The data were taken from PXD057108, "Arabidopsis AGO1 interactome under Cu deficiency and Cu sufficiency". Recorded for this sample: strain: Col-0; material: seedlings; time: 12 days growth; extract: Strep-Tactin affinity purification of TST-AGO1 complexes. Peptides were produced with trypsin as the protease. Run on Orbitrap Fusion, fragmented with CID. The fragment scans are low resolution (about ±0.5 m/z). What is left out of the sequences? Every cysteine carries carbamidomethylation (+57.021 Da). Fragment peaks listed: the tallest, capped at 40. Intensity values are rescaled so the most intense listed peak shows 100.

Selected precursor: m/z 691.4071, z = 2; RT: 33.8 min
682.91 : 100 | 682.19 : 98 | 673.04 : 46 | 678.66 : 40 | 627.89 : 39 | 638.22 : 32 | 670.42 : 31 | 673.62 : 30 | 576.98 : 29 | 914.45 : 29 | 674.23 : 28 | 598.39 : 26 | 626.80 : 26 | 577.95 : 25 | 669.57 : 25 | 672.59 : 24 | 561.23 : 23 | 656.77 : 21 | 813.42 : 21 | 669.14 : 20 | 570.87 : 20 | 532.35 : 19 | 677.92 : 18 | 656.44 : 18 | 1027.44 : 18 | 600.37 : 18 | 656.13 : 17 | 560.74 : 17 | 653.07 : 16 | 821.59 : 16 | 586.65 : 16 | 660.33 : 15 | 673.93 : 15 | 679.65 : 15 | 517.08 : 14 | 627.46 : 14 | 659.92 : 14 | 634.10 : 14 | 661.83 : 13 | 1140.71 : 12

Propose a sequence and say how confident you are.
KLLLTHDIATEK, confident, 99%

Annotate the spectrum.
561.23: y5, 570.87: y10^2+, 627.46: y11^2+, 682.19: precursor-H2O^2+, 813.42: y7, 821.59: b7, 914.45: y8, 1027.44: y9, 1140.71: y10

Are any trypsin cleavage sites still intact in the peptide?
1 left uncut: after K1.

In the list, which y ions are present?
y5, y7, y8, y9, y10 and y11.